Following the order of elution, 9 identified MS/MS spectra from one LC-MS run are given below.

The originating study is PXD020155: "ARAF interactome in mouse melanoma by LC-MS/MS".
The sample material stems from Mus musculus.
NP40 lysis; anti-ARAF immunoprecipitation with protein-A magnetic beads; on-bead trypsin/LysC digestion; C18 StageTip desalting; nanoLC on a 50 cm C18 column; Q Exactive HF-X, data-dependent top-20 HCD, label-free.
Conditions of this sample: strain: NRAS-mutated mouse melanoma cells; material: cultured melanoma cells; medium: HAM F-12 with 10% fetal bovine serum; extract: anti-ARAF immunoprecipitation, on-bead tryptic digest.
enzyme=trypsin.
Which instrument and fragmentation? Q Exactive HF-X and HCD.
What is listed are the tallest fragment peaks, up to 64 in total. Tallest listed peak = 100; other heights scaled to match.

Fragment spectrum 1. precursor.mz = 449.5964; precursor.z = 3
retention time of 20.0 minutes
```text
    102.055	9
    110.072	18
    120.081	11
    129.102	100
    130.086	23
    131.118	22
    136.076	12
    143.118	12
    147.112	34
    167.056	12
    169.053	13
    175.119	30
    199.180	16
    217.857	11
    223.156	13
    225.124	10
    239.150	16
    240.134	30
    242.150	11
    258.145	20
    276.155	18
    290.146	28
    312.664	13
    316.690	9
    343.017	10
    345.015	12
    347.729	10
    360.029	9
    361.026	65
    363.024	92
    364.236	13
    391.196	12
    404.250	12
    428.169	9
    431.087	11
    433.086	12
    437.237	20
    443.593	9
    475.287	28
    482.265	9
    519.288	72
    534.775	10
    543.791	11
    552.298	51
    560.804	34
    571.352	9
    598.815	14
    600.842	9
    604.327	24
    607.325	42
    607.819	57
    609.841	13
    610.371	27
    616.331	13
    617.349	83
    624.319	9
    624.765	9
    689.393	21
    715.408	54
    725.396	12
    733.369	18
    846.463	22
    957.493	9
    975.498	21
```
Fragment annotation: y1 +K 147.112, y2 +E 276.155, y4 +SR 519.288, y5^2+ +I 316.690, y6 +G 689.393, y10^2+ 560.804, y11^2+ +I 617.349, b5 571.352, b7 +SG 715.408, b11^2+ 600.842, y1-H2O 129.102, y1-NH3 130.086, y2-H2O 258.145, y10-NH3^2+ 552.298, a2 199.180, precursor-H2O^3+ 443.593, immonium E 102.055
Candidate: IIRTSSGISREK (confidence 95%)
Probably mixed in: IQKELEEAKEK [z=3] - b2 242.150, y3 404.250, y4 475.287, y5 604.327, y6 733.369, y8 975.498

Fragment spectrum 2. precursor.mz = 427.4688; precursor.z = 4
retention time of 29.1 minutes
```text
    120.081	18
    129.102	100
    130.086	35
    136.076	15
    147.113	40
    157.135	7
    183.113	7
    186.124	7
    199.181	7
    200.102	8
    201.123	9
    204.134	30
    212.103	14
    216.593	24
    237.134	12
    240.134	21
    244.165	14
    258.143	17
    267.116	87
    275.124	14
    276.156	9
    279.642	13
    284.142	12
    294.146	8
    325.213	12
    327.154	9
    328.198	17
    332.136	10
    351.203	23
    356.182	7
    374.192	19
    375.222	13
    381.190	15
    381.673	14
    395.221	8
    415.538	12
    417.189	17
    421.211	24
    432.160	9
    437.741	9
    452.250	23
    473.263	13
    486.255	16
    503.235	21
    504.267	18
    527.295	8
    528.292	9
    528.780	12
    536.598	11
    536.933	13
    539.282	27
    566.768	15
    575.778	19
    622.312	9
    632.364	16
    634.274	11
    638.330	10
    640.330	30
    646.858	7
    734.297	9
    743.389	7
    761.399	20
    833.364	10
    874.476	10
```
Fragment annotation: y1 +K 147.113, y2 +E 276.156, y3 +V 375.222, y4 +E 504.267, y5 +K 632.364, y6 +E 761.399, y7 +L 874.476, y7^2+ 437.741, y8^2+ +A 473.263, y13^3+ 536.598, b2 +VH 237.134, b3 +H 374.192, b4 +E 503.235, b5 +M 634.274, b6^2+ +Q 381.673, b7 +A 833.364, b7^2+ 417.189, y1-H2O 129.102, y1-NH3 130.086, y2-H2O 258.143, y4-H2O 486.255, y6-H2O 743.389, y9-H2O^2+ 528.292, y9-NH3^2+ 528.780, b3-H2O 356.182, y13^3+ 13C 536.933
Candidate: VHHEMQALEKEVEK (confidence 99%)

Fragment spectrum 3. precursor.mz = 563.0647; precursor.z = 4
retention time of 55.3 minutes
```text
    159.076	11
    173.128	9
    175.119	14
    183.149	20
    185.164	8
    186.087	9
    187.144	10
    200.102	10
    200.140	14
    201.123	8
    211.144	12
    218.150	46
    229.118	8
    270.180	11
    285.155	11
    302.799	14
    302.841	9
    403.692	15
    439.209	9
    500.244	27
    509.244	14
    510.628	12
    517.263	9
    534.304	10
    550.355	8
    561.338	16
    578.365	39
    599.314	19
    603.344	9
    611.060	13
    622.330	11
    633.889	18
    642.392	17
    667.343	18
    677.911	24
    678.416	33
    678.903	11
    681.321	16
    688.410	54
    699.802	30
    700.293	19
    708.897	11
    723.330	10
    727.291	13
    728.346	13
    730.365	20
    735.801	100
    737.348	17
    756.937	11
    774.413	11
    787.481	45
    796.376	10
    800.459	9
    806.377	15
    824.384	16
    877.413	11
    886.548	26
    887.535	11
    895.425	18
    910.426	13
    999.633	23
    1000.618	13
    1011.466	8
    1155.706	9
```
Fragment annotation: y7 688.410, y8 +V 787.481, y9 +V 886.548, y10 +L 999.633, y12 +GV 1155.706, y12^2+ 578.365, y13^2+ +Q 642.392, y14^2+ +A 677.911, y16^2+ +SA 756.937, b6 509.244, b7 +L 622.330, b8 +D 737.348, b9 +S 824.384, b10 +A 895.425, y13-NH3^2+ 633.889, b9-H2O 806.377, b9-H2O^2+ 403.692, b10-H2O 877.413, b10-H2O^2+ 439.209, int(GVL) 270.180, int(QGV) 285.155, y14^2+ 13C 678.416
Candidate: VGHGGTLDSAAQGVLVVGIGRGTK (confidence 90%)

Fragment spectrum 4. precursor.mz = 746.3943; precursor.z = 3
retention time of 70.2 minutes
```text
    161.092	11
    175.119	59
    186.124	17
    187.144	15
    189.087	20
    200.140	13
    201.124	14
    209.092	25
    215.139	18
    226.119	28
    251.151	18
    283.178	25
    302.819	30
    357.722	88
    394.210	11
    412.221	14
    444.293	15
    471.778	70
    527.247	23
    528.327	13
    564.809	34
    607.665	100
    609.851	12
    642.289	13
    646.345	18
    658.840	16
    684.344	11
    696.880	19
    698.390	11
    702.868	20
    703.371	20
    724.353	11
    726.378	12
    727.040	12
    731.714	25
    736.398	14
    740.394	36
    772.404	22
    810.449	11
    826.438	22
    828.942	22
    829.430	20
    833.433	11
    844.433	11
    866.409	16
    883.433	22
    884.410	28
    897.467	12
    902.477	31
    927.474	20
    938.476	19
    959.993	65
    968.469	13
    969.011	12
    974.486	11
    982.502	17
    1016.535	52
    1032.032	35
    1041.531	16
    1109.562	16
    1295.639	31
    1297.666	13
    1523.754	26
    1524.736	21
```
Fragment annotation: y1 +R 175.119, y4 +GLV 444.293, y6^2+ +NR 357.722, y8^2+ +VE 471.778, y10^2+ +GE 564.809, y12^2+ +FE 702.868, b2 +ST 189.087, b9 1109.562, b11 +GE 1295.639, b17^2+ 982.502, b18^2+ +V 1032.032, y13-NH3^2+ 772.404, y14-NH3^2+ 828.942, y15-NH3^2+ 902.477, y16-NH3^2+ 959.993, y17-NH3^2+ 1016.535, a2 161.092, precursor-H2O^3+ 740.394, int(TL-CO) 187.144, int(TL) 215.139, y12^2+ 13C 703.371
Candidate: STLDFIRFEGEVENRGLVR (confidence 90%)

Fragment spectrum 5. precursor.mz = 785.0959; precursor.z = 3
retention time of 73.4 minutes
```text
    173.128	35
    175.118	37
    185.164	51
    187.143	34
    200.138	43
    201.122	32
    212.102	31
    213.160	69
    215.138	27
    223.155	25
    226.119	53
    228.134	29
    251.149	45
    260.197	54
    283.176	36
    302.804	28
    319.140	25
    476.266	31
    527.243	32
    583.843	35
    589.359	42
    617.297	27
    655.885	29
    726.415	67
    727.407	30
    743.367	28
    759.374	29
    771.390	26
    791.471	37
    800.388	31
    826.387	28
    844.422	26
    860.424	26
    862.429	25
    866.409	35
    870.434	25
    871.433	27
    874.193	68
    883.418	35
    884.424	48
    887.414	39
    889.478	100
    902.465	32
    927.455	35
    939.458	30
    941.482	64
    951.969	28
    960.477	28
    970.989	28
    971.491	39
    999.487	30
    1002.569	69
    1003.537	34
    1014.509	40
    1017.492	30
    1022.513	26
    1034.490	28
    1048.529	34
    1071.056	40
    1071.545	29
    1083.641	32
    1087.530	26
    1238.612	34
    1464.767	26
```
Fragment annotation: y2 +LK 260.197, y4 +SE 476.266, y5 +L 589.359, y6 +H 726.415, y7 +Y 889.478, y8 +L 1002.569, y16^2+ 902.465, y17^2+ +H 970.989, y18^2+ +S 1014.509, y19^2+ +I 1071.056, b2 +LV 213.160, b7 791.471, a2 185.164, y17^2+ 13C 971.491
Candidate: LVISHLQSGSESLLYHLSELK (confidence 99%)

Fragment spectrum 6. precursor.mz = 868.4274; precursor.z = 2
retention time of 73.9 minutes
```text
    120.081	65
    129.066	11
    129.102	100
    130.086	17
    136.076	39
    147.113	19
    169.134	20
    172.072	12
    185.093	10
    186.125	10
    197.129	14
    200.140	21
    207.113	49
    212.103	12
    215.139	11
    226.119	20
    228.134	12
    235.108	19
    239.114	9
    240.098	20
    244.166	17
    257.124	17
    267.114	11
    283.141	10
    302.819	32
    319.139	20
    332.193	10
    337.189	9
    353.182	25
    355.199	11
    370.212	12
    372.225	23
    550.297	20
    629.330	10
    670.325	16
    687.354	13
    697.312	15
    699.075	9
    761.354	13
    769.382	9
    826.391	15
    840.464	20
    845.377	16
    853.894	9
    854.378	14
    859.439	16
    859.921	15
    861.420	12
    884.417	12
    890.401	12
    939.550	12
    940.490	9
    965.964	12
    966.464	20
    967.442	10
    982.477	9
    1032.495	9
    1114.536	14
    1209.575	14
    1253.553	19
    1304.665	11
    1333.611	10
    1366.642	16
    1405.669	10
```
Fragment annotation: y1 +K 147.113, y3 +PQ 372.225, y7 861.420, y11 1253.553, y12 +L 1366.642, b2 +QQ 257.124, b3 +L 370.212, y1-H2O 129.102, y1-NH3 130.086, y3-NH3 355.199, b2-H2O 239.114, b2-NH3 240.098, b3-NH3 353.182, precursor-H2O^2+ 859.439, precursor-NH3^2+ 859.921, int(LGG) 228.134, immonium Y 136.076
Candidate: QQLLGGYDMLMNPQK (confidence 90%)

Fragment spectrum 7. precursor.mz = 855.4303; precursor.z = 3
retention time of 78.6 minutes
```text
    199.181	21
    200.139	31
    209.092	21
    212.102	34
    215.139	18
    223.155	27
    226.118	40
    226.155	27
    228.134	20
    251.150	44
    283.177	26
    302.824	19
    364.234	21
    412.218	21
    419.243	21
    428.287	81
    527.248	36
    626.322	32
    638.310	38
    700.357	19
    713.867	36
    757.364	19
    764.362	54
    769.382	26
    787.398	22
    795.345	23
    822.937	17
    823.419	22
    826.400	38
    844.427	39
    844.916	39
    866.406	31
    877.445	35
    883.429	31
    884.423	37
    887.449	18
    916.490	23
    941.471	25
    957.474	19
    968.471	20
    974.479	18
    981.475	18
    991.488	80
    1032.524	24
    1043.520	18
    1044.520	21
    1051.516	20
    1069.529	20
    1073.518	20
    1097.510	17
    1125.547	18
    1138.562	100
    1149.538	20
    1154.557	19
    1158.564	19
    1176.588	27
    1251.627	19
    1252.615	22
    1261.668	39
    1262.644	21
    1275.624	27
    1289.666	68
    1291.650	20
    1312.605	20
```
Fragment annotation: y3 +MLR 419.243, y6 +TED 764.362, y7 +I 877.445, y8 +N 991.488, y9 +F 1138.562, y10 +H 1275.624, y10^2+ 638.310, b10 1032.524, b12 +GS 1176.588, b13 +L 1289.666, b14^2+ +H 713.867, b15^2+ +F 787.398, b16^2+ +N 844.427, b20^2+ 1073.518, y8-NH3 974.479, b12-H2O 1158.564, a13 1261.668, int(AGP) 226.118
Candidate: GSAGPMRLYVGSLHFNITEDMLR (confidence 90%)

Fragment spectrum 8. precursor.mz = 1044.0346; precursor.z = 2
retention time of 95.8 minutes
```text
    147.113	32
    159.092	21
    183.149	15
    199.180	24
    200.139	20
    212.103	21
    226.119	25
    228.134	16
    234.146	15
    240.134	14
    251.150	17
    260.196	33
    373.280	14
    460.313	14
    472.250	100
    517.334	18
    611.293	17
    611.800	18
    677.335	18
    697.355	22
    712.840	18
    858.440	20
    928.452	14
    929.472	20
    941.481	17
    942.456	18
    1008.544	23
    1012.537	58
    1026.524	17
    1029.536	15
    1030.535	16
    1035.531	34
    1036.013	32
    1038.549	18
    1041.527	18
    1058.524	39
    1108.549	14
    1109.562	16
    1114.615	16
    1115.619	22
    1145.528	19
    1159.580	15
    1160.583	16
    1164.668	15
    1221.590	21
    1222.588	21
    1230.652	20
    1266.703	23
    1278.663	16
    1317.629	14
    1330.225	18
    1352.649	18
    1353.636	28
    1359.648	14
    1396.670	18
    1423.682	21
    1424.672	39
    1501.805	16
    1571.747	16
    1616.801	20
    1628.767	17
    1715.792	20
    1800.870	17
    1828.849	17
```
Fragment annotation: y1 +K 147.113, y2 +L 260.196, y3 +L 373.280, y4 +S 460.313, y5 +G 517.334, y9 1029.536, b4 472.250, b7 +W(ox)AL 858.440, b8 +A 929.472, b9 +E 1058.524, b10 +Y 1221.590, b10^2+ 611.293, b11 +M 1352.649, b12 +A 1423.682, a9 1030.535, precursor-NH3^2+ 1035.531, immonium W 159.092, b10^2+ 13C 611.800, b10 13C 1222.588
Candidate: RTVDW(ox)ALAEYMAFGSLLK (confidence 99%)

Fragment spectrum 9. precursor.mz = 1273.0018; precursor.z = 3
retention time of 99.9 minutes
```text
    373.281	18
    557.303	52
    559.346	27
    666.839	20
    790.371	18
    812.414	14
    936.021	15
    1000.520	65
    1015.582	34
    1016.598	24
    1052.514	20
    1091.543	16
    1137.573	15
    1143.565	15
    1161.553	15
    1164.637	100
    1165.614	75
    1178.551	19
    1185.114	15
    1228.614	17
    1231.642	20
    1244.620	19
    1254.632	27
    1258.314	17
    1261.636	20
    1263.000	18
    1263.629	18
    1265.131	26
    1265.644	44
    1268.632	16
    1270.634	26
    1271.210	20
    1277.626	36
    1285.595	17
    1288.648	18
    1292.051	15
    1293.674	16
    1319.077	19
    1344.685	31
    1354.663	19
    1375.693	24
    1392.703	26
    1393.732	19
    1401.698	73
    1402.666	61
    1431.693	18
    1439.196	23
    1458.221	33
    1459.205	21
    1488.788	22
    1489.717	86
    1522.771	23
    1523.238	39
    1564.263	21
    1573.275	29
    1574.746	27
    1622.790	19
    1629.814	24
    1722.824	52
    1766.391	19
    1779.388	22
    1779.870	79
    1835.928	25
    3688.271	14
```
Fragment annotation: y3 +ILK 373.281, y5 +GE 559.346, y9 1015.582, y14 1488.788, y17^2+ +RIL 936.021, y22^2+ 1164.637, b5 557.303, b10 1091.543, b11 +S 1178.551, b12 +V 1277.626, b14 +PD 1489.717, b24^2+ 1265.131, b27^2+ +SAD 1401.698, b28^2+ +I 1458.221, b29^2+ +E 1522.771, b30^2+ +T 1573.275, b31^2+ +I 1629.814, b33^2+ +GE 1722.824, b34^2+ +I 1779.388, b35^2+ +L 1835.928, b11-NH3 1161.553, b27-H2O^2+ 1392.703, b30-H2O^2+ 1564.263
Candidate: ALRTDYNASVSVPDSSGPERILSISADIETIGEILK (confidence 90%)